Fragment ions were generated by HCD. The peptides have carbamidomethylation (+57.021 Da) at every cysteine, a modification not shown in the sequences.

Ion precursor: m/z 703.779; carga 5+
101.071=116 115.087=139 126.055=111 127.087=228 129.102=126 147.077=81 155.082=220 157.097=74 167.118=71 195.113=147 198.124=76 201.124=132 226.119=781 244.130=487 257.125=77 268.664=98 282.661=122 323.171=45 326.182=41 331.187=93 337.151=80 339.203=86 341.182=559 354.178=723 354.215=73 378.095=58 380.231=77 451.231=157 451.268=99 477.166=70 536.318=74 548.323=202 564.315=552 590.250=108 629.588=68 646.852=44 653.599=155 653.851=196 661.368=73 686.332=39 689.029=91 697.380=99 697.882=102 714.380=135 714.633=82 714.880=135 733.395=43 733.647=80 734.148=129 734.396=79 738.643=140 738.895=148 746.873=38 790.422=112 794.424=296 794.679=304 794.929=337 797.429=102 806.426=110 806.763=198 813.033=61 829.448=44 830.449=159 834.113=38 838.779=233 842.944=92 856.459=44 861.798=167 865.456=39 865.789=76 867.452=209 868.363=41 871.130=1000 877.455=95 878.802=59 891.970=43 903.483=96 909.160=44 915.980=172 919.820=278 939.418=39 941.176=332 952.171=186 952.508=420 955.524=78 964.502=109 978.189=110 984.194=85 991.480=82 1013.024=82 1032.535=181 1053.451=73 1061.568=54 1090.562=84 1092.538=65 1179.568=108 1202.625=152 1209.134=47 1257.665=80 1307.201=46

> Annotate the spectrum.
y(1) +Q 147.077
y(2) +P 244.130
y(3) +P 341.182
y(16)^2+ 867.452
y(17)^2+ +P 915.980
y(18)^2+ +P 964.502
y(19)^2+ +P 1013.024
y(20)^2+ +P 1061.568
y(23)^2+ +PQG 1202.625
y(27)^3+ 919.820
y(28)^3+ +P 952.171
b(2) +PQ 226.119
b(3) +Q 354.178
b(4) +P 451.231
b(5) +L 564.315
b(6) +P 661.368
b(14)^2+ 697.380
y(3)-H2O 323.171
b(3)-NH3 337.151
a(2) 198.124
a(3) 326.182
a(5) 536.318
internal QPL 339.203
internal KPQ 354.215
internal PPAGK 451.268
internal PPPAGK 548.323
Q immonium 101.071
b(14)^2+ iso1 697.882
y(28)^3+ iso1 952.508

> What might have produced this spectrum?
PQQPLPPPAGKPQGPPPPPQGGRPHRPPQGQPPQ [99%]

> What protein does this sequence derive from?
Basic salivary proline-rich protein 3 (PRB3, Q04118), residues 318 to 351.

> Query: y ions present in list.
y1, y2, y3, y16, y17, y18, y19, y20, y23, y27 and y28.

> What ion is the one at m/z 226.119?
m/z 226.119 corresponds to b(2), i.e. the first 2 residues (PQ), charge 1+.